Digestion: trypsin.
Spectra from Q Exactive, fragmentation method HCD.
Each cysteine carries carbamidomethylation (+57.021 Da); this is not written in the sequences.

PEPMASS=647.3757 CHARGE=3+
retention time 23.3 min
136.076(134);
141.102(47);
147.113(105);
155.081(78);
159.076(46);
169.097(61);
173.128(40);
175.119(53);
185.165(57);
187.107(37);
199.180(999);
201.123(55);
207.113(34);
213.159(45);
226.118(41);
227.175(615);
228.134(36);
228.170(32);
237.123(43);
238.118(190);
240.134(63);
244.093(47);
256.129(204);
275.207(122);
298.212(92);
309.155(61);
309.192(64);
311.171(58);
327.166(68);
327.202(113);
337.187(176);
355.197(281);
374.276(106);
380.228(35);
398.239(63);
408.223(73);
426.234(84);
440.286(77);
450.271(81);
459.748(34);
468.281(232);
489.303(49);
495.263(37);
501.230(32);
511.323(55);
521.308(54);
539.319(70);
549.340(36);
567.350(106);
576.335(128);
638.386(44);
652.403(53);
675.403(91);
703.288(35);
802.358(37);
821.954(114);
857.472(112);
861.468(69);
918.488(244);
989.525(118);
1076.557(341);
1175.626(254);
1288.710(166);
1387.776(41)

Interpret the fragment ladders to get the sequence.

In neutral form, the 3+ precursor at m/z 647.3757 has a mass of 1939.105 Da.

y series, reading in from the C-terminus, initial value water plus a proton (19.018):
y1 147.113: +128.095 = K
y2 275.207: +128.094 = K
y3 374.276: +99.069 = V
y4 489.303: +115.027 = D
y5 576.335: +87.032 = S
y6 675.403: +99.068 = V
y? 861.468: +186.065 = possibly W, or A + D, or E + G (order not shown)
y? 918.488: +57.020 = G
y? 989.525: +71.037 = A
y? 1076.557: +87.032 = S
y? 1175.626: +99.069 = V
y? 1288.710: +113.084 = L/I
y? 1387.776: +99.066 = V
Mass difference, last y ion to MH+: 552.34 = residues left unassigned

b ions read from the N-terminal end; the starting point is a proton (1.007):
b2 227.175: +226.168 = a mass that would fit L/I + L/I
b3 298.212: +71.037 = A
b? 652.403: +354.191 = residues left unassigned

Given the precursor mass, the b ion at 298.212 and the y ion at 1387.776 break bonds that are 255.13 apart: residues left unassigned

From these steps alone: [226.168]A[255.13]VLVSAG[186.065]VSDVKK. L is written for L/I.

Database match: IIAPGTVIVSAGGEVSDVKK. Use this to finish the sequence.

- II: calculated 226.168, observed 226.168
- PGT: calculated 255.122, observed 255.13
- GE: calculated 186.064, observed 186.065
The whole peptide comes to 1939.099 Da, against 1939.105 measured.

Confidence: very high
Peak labels: int AP-CO 141.102, y1+ 147.113, int PG 155.081, int GT 159.076, int AP 169.097, int TV-CO 173.128, int VI-CO 185.165, int VS 187.107, a2+ 199.180, int TV 201.123, int VI 213.159, int APG 226.118, b2+ 227.175, int VK 228.170, int PGT-H2O 238.118, int GGE 244.093, int PGT 256.129, y2+ 275.207, b3+ 298.212, int APGT 327.166, int PGTV 355.197, y3+ 374.276, y9++ 459.748, int PGTVI 468.281, y4+ 489.303, y10++ 495.263, int PGTVIV 567.350, y5+ 576.335, b7+ 652.403, y6+ 675.403, y17++ 821.954, y18++ 857.472, y8+ 861.468, y9+ 918.488, y10+ 989.525, y11+ 1076.557, y12+ 1175.626, y13+ 1288.710, y14+ 1387.776